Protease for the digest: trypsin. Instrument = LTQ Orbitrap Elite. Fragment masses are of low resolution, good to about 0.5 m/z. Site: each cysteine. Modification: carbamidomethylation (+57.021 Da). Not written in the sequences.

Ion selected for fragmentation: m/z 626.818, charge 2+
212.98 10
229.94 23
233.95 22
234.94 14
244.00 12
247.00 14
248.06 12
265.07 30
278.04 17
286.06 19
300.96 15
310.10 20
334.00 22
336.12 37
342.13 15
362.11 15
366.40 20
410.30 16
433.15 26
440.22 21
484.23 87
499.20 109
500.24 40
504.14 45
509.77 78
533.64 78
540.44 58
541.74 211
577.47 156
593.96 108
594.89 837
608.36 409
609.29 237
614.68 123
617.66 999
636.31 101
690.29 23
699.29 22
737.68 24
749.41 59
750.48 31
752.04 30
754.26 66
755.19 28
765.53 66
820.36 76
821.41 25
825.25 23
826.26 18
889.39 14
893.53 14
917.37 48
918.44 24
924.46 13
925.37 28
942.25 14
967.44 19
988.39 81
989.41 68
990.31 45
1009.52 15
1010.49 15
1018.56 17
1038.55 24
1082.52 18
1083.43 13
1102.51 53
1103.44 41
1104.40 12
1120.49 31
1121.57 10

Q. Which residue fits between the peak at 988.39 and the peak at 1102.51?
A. The step is 114.12; asparagine (N) has residue mass 114.04 and matches it.

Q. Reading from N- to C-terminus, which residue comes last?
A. Lysine, i.e. K.

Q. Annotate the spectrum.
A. y2 = 265.07 | y3 = 336.12 | y4 = 499.20 | y5 = 636.31 | y6 = 749.41 | y7 = 820.36 | y8(2+) = 484.23 | y9(2+) = 541.74 | y10(2+) = 577.47 | b4 = 433.15 | b5 = 504.14 | b7 = 754.26 | b8 = 917.37 | b9 = 988.39 | b10 = 1102.51 | p-H2O(2+) = 617.66 | y4 iso1 = 500.24 | y6 iso1 = 750.48 | b7 iso1 = 755.19 | y7 iso1 = 821.41 | b8 iso1 = 918.44 | b10 iso1 = 1103.44

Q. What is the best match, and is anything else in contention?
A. VADM(ox)ALHYANK(+4)
Probability correct: 99%